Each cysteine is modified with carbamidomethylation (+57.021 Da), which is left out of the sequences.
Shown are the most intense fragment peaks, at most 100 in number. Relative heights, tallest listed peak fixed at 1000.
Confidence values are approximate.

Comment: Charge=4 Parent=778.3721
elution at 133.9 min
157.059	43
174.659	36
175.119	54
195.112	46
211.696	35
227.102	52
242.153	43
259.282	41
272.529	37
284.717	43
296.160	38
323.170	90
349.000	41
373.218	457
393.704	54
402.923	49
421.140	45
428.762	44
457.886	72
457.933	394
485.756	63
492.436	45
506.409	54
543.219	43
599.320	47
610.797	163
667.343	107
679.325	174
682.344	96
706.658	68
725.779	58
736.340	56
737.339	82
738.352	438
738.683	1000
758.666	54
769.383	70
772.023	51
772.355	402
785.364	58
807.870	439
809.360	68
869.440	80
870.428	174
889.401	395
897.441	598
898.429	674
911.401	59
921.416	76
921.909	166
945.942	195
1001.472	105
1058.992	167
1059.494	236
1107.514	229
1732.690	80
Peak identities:
175.119 → y1
373.218 → y3
485.756 → y9^2
679.325 → y12^2
772.355 → y14^2
807.870 → y15^2
889.401 → y16^2
945.942 → y17^2
1058.992 → y19^2
1107.514 → y20^2
738.683 → y20^3
682.344 → b6
769.383 → b7
897.441 → b8
610.797 → b11^2
667.343 → b12^2
869.440 → a8
195.112 → PP internal
227.102 → PE internal
323.170 → QPP internal
1059.494 → y19^2 isotope
Peptide candidates:
1. IRGPEESQPPQ(deam)LYAADEEEAPGTRDPTR (0.90)
Elemental formula: C131H204N38O50
Calculated mass: 3109.4589 Da
Matched intensity: 60%
Cleavages seen: 12 of 27
From protein: Exosome complex component MTR3 (EXOSC6, Q5RKV6)
Residues: 8-35
Measured neutral mass: 3109.459 Da
Order not shown by the fragments: I1-E6, P10-Q11, A15-D16, A20-D25, P26-T27

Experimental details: The sample under study is from Homo sapiens. Digestion was done with trypsin. The spectra were recorded with HCD fragmentation.